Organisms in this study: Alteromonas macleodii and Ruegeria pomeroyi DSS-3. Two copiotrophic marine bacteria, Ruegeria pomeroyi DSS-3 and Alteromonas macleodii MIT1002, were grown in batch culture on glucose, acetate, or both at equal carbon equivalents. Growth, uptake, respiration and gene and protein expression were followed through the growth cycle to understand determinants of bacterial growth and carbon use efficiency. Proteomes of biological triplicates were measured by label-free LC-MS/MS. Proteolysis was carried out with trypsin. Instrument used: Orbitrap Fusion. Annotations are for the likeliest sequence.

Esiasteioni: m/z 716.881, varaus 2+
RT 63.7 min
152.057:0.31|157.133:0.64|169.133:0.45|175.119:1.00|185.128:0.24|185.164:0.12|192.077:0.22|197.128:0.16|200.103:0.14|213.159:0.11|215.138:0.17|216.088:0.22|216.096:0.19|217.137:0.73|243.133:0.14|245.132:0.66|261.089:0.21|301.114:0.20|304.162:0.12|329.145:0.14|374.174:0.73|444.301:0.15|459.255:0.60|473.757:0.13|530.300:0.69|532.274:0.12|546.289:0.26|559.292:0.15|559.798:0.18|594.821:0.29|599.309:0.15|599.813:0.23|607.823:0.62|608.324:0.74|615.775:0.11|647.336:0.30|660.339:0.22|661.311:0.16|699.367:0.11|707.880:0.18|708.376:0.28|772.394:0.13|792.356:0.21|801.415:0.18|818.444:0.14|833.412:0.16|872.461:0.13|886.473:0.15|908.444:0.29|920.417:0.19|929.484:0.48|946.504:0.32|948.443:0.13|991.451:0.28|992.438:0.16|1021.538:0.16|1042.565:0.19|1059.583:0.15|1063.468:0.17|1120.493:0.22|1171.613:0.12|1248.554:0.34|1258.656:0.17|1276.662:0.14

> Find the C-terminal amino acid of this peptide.
Arginine [R].

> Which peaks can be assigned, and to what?
175.119 [y1+], 374.174 [b3+], 217.137 [a2+], 530.300 [y10++], 245.132 [b2+], 929.484 [y9-NH3+], 946.504 [y9+], 594.821 [y11++], 708.376 [parent-NH3++], 660.339 [y12++], 261.089 [int ME], 1042.565 [y10-NH3+], 707.880 [parent-H2O++], 801.415 [y7-NH3+], 1258.656 [b12+], 215.138 [int EI-CO], 444.301 [y3+], 1059.583 [y10+], 243.133 [int EI], 818.444 [y7+], 473.757 [y9++], 872.461 [y8-NH3+], 1171.613 [y11-NH3+]

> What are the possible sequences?
LMEIGAGTSEIRR
Confidence in the match: high
Alternative assignments: none
Likely also present: LAQEAQMEVEER/2 at m/z 716.84, with 185.128 [b2+], 304.162 [y2+], 532.274 [y4+], 661.311 [y5+], 792.356 [y6+], 920.417 [y7+], 991.451 [y8+], 1120.493 [y9+], 1248.554 [y10+]